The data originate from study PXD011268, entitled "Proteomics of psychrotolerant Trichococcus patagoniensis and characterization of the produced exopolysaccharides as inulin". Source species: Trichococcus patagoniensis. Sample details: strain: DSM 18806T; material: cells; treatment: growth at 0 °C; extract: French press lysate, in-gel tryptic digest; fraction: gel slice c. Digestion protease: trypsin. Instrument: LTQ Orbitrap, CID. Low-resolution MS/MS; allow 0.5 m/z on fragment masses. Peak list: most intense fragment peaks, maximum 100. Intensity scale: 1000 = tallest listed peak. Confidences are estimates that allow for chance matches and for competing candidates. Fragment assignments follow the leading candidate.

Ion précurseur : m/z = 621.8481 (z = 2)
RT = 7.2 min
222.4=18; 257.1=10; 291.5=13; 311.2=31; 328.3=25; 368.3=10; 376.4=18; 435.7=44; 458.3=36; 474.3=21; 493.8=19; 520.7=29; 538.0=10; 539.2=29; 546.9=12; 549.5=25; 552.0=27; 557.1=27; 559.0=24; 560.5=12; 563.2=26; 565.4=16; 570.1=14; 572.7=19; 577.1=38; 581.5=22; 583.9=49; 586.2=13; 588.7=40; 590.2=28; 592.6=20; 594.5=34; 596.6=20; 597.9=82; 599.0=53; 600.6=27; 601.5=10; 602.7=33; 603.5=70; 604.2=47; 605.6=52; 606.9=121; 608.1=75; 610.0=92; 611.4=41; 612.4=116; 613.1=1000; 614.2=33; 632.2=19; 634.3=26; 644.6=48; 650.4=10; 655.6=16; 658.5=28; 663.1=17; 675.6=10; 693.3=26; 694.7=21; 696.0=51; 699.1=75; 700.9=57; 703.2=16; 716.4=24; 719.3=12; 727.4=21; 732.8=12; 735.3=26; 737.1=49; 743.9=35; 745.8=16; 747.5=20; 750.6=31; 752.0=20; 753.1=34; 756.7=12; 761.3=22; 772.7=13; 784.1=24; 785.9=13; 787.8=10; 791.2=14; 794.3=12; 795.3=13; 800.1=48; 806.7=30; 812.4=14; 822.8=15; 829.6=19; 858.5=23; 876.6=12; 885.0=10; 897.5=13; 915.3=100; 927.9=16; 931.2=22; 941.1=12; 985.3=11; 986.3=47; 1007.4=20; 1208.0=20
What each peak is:
474.3  y5
915.3  y10
311.2  b3-NH3
613.1  prec-H2O²⁺
Candidates, best first:
1) QKAPGSTVAGQAK 80%